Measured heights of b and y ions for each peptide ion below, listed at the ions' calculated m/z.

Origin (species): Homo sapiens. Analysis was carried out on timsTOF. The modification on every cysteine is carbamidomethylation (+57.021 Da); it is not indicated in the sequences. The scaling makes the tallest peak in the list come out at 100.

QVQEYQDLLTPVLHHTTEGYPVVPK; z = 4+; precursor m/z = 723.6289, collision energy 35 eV
228.1343 : 62 "b2"; 244.1656 : 64 "y2"
444.7449 : 64 "y8 2+"; 485.2354 : 33 "b4"
614.3220 : 26 "y11 2+"; 648.2988 : 36 "b5"
759.4399 : 29 "y7"; 837.4541 : 100 "y15 2+"
887.9780 : 37 "y16 2+"; 888.4825 : 41 "y8"
891.3843 : 28 "b7"; 944.5200 : 37 "y17 2+"
1004.4684 : 24 "b8"; 1090.5779 : 40 "y10"
1218.6001 : 30 "b10"; 1227.6368 : 13 "y11"
1477.7798 : 18 "y13"

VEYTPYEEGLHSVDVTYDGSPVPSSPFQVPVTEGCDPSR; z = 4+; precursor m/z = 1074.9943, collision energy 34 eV
359.2037 : 21 "y3"; 410.6663 : 56 "y7 2+"
461.1902 : 43 "y8 2+"; 474.2307 : 20 "y4"
493.2293 : 18 "b4"; 559.2508 : 66 "y10 2+"
608.7850 : 12 "y11 2+"; 634.2614 : 19 "y5"
691.2828 : 37 "y6"; 703.3171 : 53 "b12 2+"
752.8514 : 25 "b13 2+"; 753.3454 : 11 "b6"
794.8749 : 24 "y14 2+"; 810.3648 : 31 "b14 2+"
820.3254 : 26 "y7"; 838.3909 : 20 "y15 2+"
859.8990 : 25 "b15 2+"; 921.3730 : 15 "y8"
930.4333 : 30 "y17 2+"; 991.9545 : 29 "b17 2+"
1020.4415 : 17 "y9"; 1028.4939 : 29 "y19 2+"
1072.0099 : 8 "y20 2+"; 1100.5206 : 24 "y21 2+"
1117.4943 : 100 "y10"; 1121.4948 : 29 "b20 2+"
1158.0341 : 28 "y22 2+"; 1181.5361 : 8 "b10"
1216.5626 : 28 "y11"; 1219.5553 : 15 "b22 2+"
1311.5978 : 25 "b24 2+"; 1344.6212 : 11 "y12"
1355.1138 : 11 "b25 2+"; 1405.6271 : 11 "b12"
1477.1743 : 25 "b27 2+"; 1504.6954 : 8 "b13"
1541.2036 : 15 "b28 2+"; 1588.7424 : 13 "y14"
1590.7378 : 19 "b29 2+"; 1688.7985 : 21 "b31 2+"

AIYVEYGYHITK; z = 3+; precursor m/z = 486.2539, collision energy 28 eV
248.1605 : 51 "y2"; 498.3035 : 34 "y4"
636.8166 : 79 "y10 2+"; 661.3668 : 94 "y5"
718.3882 : 100 "y6"; 796.3876 : 41 "b7"
881.4516 : 69 "y7"; 1010.4942 : 25 "y8"

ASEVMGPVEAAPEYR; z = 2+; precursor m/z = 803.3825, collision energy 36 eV
288.1190 : 40 "b3"; 338.1823 : 36 "y2"
387.1874 : 89 "b4"; 467.2249 : 15 "y3"
518.2279 : 76 "b5"; 564.2776 : 70 "y4"
575.2494 : 100 "b6"; 635.3148 : 47 "y5"
672.3021 : 41 "b7"; 706.3519 : 81 "y6"
771.3705 : 22 "b8"; 835.3945 : 76 "y7"
900.4131 : 21 "b9"; 934.4629 : 33 "y8"
971.4503 : 19 "b10"; 1031.5156 : 53 "y9"
1042.4874 : 22 "b11"; 1088.5371 : 68 "y10"
1219.5776 : 20 "y11"; 1268.5828 : 17 "b13"
1318.6460 : 17 "y12"

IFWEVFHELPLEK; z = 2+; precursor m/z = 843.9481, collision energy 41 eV
261.1598 : 68 "b2"; 276.1554 : 11 "y2"
389.2395 : 22 "y3"; 447.2391 : 16 "b3"
486.2922 : 100 "y4"; 576.2817 : 88 "b4"
599.3763 : 25 "y5"; 675.3501 : 48 "b5"
728.4189 : 21 "y6"; 822.4185 : 21 "b6"
865.4778 : 65 "y7"; 959.4774 : 33 "b7"
1012.5462 : 11 "y8"; 1088.5200 : 19 "b8"
1111.6146 : 30 "y9"; 1201.6040 : 45 "b9"
1240.6572 : 11 "y10"; 1298.6569 : 15 "b10"
1411.7408 : 13 "b11"; 1426.7366 : 11 "y11"
1540.7834 : 16 "b12"

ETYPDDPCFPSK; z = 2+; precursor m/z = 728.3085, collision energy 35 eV
234.1448 : 67 "y2"; 331.1976 : 89 "y3"
478.2660 : 65 "y4"; 638.2966 : 43 "y5"
735.3494 : 100 "y6"; 850.3763 : 34 "y7"
965.4033 : 33 "y8"; 978.3510 : 42 "b8"
1062.4561 : 77 "y9"; 1225.5194 : 56 "y10"

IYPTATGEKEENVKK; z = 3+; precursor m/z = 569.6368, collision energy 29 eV
275.2078 : 9 "y2"; 277.1547 : 9 "b2"
488.3191 : 14 "y4"; 530.7853 : 13 "y9 2+"
581.3091 : 9 "y10 2+"; 616.8277 : 8 "y11 2+"
617.3617 : 7 "y5"; 667.3515 : 12 "y12 2+"
704.3614 : 4 "b7"; 715.8779 : 100 "y13 2+"
716.8514 : 5 "b13 2+"; 746.4043 : 12 "y6"
797.4096 : 12 "y14 2+"; 874.4993 : 4 "y7"
1003.5419 : 6 "y8"; 1060.5634 : 5 "y9"
1161.6110 : 5 "y10"; 1232.6481 : 5 "y11"
1333.6958 : 3 "y12"